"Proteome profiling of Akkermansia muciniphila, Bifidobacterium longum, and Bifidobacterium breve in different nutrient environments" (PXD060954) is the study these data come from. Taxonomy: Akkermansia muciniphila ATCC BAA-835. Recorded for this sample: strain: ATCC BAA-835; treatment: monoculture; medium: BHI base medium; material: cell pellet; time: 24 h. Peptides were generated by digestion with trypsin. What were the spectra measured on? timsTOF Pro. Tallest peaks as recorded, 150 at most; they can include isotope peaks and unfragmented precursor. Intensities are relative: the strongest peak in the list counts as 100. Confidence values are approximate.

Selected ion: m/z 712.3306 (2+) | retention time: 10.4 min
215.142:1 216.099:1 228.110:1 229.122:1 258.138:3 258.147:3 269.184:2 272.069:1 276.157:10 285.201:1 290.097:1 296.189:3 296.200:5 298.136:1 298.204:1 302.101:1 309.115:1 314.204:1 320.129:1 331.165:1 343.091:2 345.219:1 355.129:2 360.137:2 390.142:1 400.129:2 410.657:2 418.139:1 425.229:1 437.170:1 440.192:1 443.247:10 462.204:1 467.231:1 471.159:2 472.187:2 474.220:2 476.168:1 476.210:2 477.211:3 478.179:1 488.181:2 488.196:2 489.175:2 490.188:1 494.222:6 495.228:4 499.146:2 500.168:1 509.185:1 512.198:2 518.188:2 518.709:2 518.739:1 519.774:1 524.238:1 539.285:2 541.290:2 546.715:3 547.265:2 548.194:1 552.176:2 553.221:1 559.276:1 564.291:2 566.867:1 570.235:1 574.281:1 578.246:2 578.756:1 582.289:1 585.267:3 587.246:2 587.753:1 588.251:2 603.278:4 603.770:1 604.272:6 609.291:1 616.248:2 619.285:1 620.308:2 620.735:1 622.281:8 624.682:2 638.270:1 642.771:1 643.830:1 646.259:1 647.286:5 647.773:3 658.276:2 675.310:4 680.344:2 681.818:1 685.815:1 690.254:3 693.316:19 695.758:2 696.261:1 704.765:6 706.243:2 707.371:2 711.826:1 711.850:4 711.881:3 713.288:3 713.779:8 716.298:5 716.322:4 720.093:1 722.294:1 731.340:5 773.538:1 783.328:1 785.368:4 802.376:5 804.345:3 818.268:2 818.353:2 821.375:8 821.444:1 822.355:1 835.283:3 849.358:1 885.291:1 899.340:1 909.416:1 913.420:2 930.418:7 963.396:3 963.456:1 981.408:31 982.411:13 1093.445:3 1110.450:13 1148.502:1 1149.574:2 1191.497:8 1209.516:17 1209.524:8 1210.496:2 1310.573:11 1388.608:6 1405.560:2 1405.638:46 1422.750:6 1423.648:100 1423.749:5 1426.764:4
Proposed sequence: LTVEC(+57.02)QAQW(+31.99)EK
Conf.: 0.90
Monoisotopic mass: 1422.6449 Da
Precursor error: +1.2 ppm
Share of listed intensity explained: 52%
Backbone bonds with an ion: 9 of 10
From protein: Transcriptional regulator, TraR/DksA family (Amuc_0096, B2ULP7)
Location: 163-173
Observed mass: 1422.647 Da
Matched peaks: 276.157 (y(2)); 494.222 (y(3)); 622.281 (y(4)); 693.316 (y(5)); 821.375 (y(6)); 981.408 (y(7)); 1110.450 (y(8)); 1209.524 (y(9)); 1310.573 (y(10)); 215.142 (b(2)); 314.204 (b(3)); 443.247 (b(4)); 603.278 (b(5)); 731.340 (b(6)); 802.376 (b(7)); 930.418 (b(8)); 1148.502 (b(9)); 258.147 (y(2)-H2O); 476.210 (y(3)-H2O); 604.272 (y(4)-H2O); 675.310 (y(5)-H2O); 804.345 (y(6)-NH3); 963.396 (y(7)-H2O); 546.715 (y(8)-H2O++); 1191.497 (y(9)-H2O); 296.200 (b(3)-H2O); 585.267 (b(5)-H2O); 913.420 (b(8)-NH3); 1423.648 (parent); 400.129 (int(EC(+57.02)Q-H2O)); 418.139 (int(EC(+57.02)Q)); 489.175 (int(EC(+57.02)QA)); 495.228 (y(3) 13C); 982.411 (y(7) 13C)